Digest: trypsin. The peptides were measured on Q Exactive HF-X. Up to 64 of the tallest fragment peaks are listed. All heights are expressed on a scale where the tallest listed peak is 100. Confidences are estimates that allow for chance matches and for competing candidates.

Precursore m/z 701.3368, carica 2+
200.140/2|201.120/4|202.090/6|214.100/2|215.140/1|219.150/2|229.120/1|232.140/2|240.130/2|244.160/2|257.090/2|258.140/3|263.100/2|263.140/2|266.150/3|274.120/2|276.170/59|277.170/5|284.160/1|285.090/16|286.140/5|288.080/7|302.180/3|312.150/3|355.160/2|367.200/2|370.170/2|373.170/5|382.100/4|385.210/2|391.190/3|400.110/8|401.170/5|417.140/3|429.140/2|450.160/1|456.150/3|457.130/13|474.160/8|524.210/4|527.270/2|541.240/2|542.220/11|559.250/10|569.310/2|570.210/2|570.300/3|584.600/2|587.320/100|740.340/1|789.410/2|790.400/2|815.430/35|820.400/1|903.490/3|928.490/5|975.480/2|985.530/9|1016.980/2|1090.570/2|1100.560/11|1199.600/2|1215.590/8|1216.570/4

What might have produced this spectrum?
- WDDGIIDPVDTR 99%

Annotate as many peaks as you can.
y2 +TR 276.170
y3 +D 391.190
y5 +PV 587.320
y7 +ID 815.430
y9 +GI 985.530
y10 +D 1100.560
y11 +D 1215.590
b3 +WDD 417.140
b4 +G 474.160
y5-H2O 569.310
b4-H2O 456.150
a2 274.120
internal-ID 229.120
internal-DGI 286.140
internal-DDGI 401.170

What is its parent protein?
Methylcrotonoyl-CoA carboxylase beta chain, mitochondrial (Mccc2, Q5XIT9), residues 527 to 538.